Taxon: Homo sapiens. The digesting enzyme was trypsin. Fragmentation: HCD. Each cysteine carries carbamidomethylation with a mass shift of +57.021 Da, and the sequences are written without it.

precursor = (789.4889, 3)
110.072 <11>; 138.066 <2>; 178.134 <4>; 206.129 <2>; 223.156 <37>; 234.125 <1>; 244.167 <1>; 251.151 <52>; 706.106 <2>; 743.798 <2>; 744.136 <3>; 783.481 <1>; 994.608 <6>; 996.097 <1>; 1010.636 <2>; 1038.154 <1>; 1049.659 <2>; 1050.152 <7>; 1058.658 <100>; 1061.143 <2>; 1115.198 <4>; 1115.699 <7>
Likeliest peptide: HLPASYLYRVVLLRLKLSPK
Confidence: 60%
Lower-ranked matches: none
Peak identities: 1058.658 -> y18^2+ | 251.151 -> b2 | 223.156 -> a2 | 110.072 -> imm(H) | 1050.152 -> y18-NH3^2+ | 1115.699 -> y19^2+ M+1 | 1115.198 -> y19^2+ | 744.136 -> y19^3+ M+1 | 1049.659 -> y18-H2O^2+ | 706.106 -> y18^3+ | 743.798 -> y19^3+ | 783.481 -> p-H2O^3+ | 244.167 -> y2